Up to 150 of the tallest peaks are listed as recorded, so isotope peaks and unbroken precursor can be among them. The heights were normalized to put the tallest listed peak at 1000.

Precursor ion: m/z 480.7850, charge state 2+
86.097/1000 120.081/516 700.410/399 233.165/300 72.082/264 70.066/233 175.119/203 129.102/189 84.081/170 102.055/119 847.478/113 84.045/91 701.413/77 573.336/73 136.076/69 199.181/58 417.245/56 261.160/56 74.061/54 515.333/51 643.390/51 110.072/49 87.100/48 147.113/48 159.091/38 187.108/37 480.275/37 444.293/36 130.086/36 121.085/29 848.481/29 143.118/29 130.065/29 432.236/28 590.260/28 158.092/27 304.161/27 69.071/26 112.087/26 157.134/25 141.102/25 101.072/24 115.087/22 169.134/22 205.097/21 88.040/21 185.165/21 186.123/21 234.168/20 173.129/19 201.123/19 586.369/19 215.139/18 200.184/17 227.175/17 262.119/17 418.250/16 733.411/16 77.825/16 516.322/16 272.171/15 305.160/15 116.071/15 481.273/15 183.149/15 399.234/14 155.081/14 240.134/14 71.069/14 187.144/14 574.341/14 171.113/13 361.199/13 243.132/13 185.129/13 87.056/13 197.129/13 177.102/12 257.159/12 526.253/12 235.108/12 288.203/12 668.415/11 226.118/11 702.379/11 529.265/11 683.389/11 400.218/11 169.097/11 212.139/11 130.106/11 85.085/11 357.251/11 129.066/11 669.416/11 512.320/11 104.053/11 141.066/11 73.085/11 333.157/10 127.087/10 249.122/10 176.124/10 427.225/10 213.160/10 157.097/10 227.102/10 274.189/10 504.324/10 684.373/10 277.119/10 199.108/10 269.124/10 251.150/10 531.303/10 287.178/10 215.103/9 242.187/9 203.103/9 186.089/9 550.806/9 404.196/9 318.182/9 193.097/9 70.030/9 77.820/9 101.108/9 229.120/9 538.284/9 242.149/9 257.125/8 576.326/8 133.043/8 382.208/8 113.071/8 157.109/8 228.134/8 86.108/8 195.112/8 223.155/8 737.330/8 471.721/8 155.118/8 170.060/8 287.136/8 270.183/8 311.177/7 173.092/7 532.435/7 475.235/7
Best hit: IFGGAAGLVR
Confidence: firm, 99%
Could also be: none in contention
Modifications: none
Formula: C44H73N13O11
Monoisotopic mass: 959.5553 Da
Backbone bonds with an ion: 8 of 9
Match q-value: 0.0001
Stretches of unproven order: G7-L8
Interpreted peaks: 86.097 (immonium L/I), 120.081 (immonium F), 700.410 (y8), 233.165 (a2), 72.082 (immonium V), 175.119 (y1), 847.478 (y9), 701.413 (y8 13C), 261.160 (b2), 515.333 (y5), 643.390 (y7), 87.100 (immonium L/I 13C), 444.293 (y4), 121.085 (immonium F 13C), 848.481 (y9 13C), 143.118 (int. GL-CO), 158.092 (y1-NH3), 112.087 (immonium R-NH3), 101.072 (int. GA-CO), 205.097 (int. FG), 185.165 (int. LV-CO), 234.168 (a2 13C), 586.369 (y6), 262.119 (int. FGG), 171.113 (int. GL), 177.102 (int. FG-CO), 257.159 (y2-NH3), 683.389 (y8-NH3), 129.066 (int. GA), 73.085 (immonium V 13C), 333.157 (int. FGGA), 176.124 (y1 13C), 213.160 (int. LV), 274.189 (y2), 186.089 (int. GGA), 318.182 (b3), 242.149 (int. AGL), 257.125 (int. GGAA), 157.109 (y1-H2O), 270.183 (int. GLV)

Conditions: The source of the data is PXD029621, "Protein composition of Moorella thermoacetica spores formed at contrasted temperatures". In terms of species, the sample is from Moorella thermoacetica ATCC 39073. The sample: strain: ATCC 39073; material: spores; treatment: sporulation at 55 °C; medium: meat liver agar; extract: total spore protein extract. Protease for the digest: trypsin. Instrument = Exactive Plus; fragmentation = HCD.